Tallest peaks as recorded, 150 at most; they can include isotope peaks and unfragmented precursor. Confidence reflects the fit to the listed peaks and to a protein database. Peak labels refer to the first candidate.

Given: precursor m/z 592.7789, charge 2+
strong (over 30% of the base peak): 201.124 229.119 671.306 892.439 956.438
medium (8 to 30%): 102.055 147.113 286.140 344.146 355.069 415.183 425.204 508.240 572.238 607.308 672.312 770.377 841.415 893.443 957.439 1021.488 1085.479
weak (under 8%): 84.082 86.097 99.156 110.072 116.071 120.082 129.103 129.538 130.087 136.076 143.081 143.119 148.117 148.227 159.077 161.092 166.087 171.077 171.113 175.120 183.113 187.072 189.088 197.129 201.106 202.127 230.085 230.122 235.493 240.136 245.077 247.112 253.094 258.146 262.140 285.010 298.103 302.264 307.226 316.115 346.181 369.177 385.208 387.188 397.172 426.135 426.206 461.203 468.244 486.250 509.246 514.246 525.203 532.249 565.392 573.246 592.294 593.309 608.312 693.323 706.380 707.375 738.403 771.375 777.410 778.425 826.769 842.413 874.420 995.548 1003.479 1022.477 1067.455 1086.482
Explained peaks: [(201.124, "a2"), (229.119, "b2"), (956.438, "y8"), (892.439, "y8-CH4SO"), (671.306, "y5"), (344.146, "b3"), (572.238, "y4"), (607.308, "y5-CH4SO"), (770.377, "y6"), (425.204, "y3"), (957.439, "y8 13C"), (841.415, "y7"), (893.443, "y8-CH4SO 13C"), (415.183, "b4"), (1085.479, "y9"), (102.055, "imm E"), (286.140, "DAV internal"), (147.113, "y1"), (508.240, "y4-CH4SO"), (1021.488, "y9-CH4SO"), (672.312, "y5 13C"), (706.380, "y6-CH4SO"), (129.103, "y1-H2O"), (777.410, "y7-CH4SO"), (1086.482, "y9 13C"), (316.115, "EDA internal"), (385.208, "DAVV internal"), (245.077, "ED internal"), (202.127, "a2 13C"), (262.140, "y2"), (187.072, "DA internal"), (426.135, "M(ox)YD internal"), (247.112, "VM(ox) internal"), (387.188, "a4"), (397.172, "b4-H2O"), (136.076, "imm Y"), (346.181, "VVM(ox) internal"), (230.122, "b2 13C"), (130.087, "y1-NH3"), (771.375, "y6 13C"), (426.206, "y3 13C"), (842.413, "y7 13C"), (159.077, "DA-CO internal"), (608.312, "y5-CH4SO 13C"), (143.119, "AV-CO internal"), (573.246, "y4 13C"), (171.113, "AV internal"), (84.082, "imm K-NH3"), (509.246, "VVM(ox)Y internal"), (514.246, "b5"), (298.103, "EDA-H2O internal"), (525.203, "VM(ox)YD internal"), (148.117, "y1 13C")]
What it could be:
- VEDAVVM(ox)YDK (prob. 0.99)
Modified residues: oxidation on M7
Precursor error: +0.1 ppm
Bonds covered: 9 of 9
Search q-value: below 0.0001
Organism: Ectocarpus siliculosus
Order not shown by the fragments: none

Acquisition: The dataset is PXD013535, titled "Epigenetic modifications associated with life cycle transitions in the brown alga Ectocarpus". The sample was prepared from Ectocarpus siliculosus. The proteins had been digested by trypsin. Instrument and fragmentation method: Q Exactive HF-X, HCD.